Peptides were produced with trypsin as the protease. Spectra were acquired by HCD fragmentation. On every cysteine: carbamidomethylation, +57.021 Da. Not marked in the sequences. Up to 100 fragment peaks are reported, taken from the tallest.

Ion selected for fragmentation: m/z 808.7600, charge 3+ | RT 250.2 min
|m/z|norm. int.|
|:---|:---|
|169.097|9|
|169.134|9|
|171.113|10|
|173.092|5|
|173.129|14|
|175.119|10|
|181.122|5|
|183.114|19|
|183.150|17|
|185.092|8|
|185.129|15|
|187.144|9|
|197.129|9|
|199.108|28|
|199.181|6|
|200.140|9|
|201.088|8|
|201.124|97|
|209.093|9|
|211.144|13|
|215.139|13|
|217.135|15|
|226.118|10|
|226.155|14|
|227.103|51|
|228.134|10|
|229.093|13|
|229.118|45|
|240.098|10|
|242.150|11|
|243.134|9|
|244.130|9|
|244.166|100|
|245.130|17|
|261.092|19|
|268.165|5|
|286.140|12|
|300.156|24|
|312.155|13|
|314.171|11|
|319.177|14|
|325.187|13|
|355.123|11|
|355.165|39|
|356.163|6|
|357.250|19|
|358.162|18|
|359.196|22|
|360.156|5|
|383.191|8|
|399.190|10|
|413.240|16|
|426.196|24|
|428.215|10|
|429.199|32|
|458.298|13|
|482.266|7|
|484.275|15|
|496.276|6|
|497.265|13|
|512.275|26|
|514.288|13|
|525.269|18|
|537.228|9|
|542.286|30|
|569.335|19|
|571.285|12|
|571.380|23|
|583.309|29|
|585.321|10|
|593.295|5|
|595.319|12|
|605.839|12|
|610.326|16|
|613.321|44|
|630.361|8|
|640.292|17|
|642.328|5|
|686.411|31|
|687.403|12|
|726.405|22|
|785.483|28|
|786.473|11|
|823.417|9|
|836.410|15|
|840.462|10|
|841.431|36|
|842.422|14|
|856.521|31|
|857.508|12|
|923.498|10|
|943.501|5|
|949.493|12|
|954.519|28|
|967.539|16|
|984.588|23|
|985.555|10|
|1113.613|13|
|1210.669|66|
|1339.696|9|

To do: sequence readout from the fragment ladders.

The precursor sits at m/z 808.7600 with charge 3+, so the neutral mass is 2423.258 Da.

With water plus a proton (19.018) as the starting point, the y ladder from the C-terminus reads:
y2 244.166: +225.148 = a gap that may be K + P (this step gives no order)
y3 357.250: +113.084 = L/I
y4 458.298: +101.048 = T
y5 571.380: +113.082 = L/I
y6 686.411: +115.031 = D
y7 785.483: +99.072 = V
y8 856.521: +71.038 = A
y10 1113.613: +257.092 = a gap that may be C(+57.02) + P, or E + Q (this step gives no order)
y11 1210.669: +97.056 = P
What is left from the last y ion to MH+: 1213.60 = an unresolved gap

b ladder, read from the N-terminal end, beginning with a proton (1.007):
b2 229.118: +228.111 = a gap that may be D + L/I, or E + V, or M + P (this step gives no order)
b3 358.162: +129.044 = E
b4 429.199: +71.037 = A
b5 542.286: +113.087 = L/I
b6 613.321: +71.035 = A
b7 726.405: +113.084 = L/I
b8 841.431: +115.026 = D
b9 954.519: +113.088 = L/I

From b 954.519, y 1210.669 and the neutral mass: 260.08 = a gap that may be E + M (this step gives no order)

These singly charged ions give only part of the sequence: {228.111}EALALDL{260.08}P{257.092}AVDLTL{225.148}. L is written for L/I.

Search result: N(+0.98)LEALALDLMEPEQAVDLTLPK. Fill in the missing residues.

228.111 = N(+0.98)L (calculated 228.111)
260.08 = ME (calculated 260.083)
257.092 = EQ (calculated 257.101)
225.148 = PK (calculated 225.148)
Total: 2423.251 Da calculated, 2423.258 Da from the precursor.

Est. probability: 99%
Ion assignments: y2 = 244.166, a2 = 201.124, y11 = 1210.669, int. EP = 227.103, b2 = 229.118, b6 = 613.321, int. PEQ = 355.165, b8 = 841.431, b4 = 429.199, y8 = 856.521, y6 = 686.411, b5 = 542.286, int. EP-CO = 199.108, y7 = 785.483, b9 = 954.519, int. ALD = 300.156, int. PEQA = 426.196, y5 = 571.380, b7 = 726.405, int. ME = 261.092, y3 = 357.250, int. PEQAV = 525.269, b3 = 358.162, int. LM = 245.130, int. PEQAVD = 640.292, int. LP-CO = 183.150, int. LALD = 413.240, y9-NH3 = 967.539, int. AL = 185.129, y9-NH3(2+) = 484.275, y2-H2O = 226.155, int. LT = 215.139, y4 = 458.298, int. LP = 211.144, a5 = 514.288, y10 = 1113.613, y11(2+) = 605.839, int. AVD = 286.140, int. LEA = 314.171, int. EQAV = 428.215, a6 = 585.321, int. AV = 171.113, int. LE = 243.134, int. LT-H2O = 197.129, b8-H2O = 823.417, int. EP-H2O = 209.093, int. LT-CO = 187.144, int. EA = 201.088, int. EA-CO = 173.092